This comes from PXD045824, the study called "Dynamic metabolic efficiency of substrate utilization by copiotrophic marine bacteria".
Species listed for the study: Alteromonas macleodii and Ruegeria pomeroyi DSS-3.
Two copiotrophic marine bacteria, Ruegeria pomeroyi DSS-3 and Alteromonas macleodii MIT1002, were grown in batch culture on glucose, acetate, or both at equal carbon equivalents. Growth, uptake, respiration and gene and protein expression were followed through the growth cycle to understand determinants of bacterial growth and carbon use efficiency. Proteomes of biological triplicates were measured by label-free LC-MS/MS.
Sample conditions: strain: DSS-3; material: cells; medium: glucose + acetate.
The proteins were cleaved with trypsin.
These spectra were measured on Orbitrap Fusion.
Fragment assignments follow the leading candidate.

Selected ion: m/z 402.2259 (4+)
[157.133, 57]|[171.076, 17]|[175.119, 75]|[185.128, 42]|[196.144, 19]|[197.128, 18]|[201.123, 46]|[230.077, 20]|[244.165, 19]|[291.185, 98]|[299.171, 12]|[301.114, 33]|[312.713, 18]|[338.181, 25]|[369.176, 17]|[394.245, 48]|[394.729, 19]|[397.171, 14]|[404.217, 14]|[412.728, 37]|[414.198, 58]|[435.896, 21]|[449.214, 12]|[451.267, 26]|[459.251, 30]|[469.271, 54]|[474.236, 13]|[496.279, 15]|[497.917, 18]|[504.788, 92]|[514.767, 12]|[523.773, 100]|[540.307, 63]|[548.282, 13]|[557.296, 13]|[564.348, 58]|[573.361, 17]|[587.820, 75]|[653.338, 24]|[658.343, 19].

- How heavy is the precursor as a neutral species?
  1604.874 Da, the result of (m/z minus 1.00728) times 4.

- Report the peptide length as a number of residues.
  Length: 14 residues.

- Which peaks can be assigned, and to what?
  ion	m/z
y1 +R	175.12
y4^2+ +HIR	291.19
y6^2+ +QD	412.73
y7^2+ +L	469.27
y8^2+ +A	504.79
y9^2+ +A	540.31
b2 +IA	185.13
b3 +N	299.17
b4 +D	414.20
y6-NH3^2+	404.22
y8-NH3^2+	496.28
b4-NH3	397.17
a2	157.13
internal ND	230.08
internal AND	301.11

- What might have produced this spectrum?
  IANDLAALQDHIRR
Assignment confidence: 0.99
Not ruled out: nothing close

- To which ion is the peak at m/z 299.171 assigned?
  Ion: b3. m/z: 299.171. Corresponds to the first 3 residues (IAN), charge 1+.

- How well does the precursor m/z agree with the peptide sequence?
  Taking 402.2259 as the calculated m/z, the error equals -0.1 ppm.

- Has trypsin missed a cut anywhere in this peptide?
  The peptide has 1, after R13.